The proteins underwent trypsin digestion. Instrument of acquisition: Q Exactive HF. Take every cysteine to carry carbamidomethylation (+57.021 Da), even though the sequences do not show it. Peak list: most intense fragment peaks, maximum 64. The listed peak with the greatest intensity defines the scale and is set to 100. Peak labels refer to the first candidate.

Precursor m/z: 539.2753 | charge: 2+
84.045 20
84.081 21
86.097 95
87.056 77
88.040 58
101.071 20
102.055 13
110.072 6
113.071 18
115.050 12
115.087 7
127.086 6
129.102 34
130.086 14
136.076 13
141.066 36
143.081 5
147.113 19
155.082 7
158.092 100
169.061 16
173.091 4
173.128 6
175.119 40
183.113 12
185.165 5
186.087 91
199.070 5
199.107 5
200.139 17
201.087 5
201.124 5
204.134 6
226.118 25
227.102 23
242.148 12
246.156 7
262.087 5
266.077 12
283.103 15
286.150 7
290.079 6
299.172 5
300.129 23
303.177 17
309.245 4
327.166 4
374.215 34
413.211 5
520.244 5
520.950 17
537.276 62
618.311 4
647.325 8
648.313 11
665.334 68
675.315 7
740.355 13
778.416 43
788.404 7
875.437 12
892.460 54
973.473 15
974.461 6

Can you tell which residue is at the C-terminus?
Arginine (R).

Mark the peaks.
y1	175.119
y2	303.177
y3	374.215
y4	537.276
y5	665.334
y6	778.416
y7	892.460
b2	186.087
b3	300.129
b4	413.211
y2-NH3	286.150
y4-NH3	520.244
y5-NH3	648.313
y7-NH3	875.437
b2-NH3	169.061
b3-NH3	283.103
a1	87.056
a2	158.092
int(LQ)	242.148
int(ANL)	299.172
imm(Q-NH3)	84.045
imm(L/I)	86.097
imm(Q)	101.071
imm(Y)	136.076

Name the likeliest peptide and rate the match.
NANLQYAQR
Probability: 99%

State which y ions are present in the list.
y1, y2, y3, y4, y5, y6 and y7.

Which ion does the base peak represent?
m/z 158.092 = a2; the first 2 residues (NA), charge 1+, minus CO.

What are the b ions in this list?
b2, b3 and b4.

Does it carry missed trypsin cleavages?
No site was missed.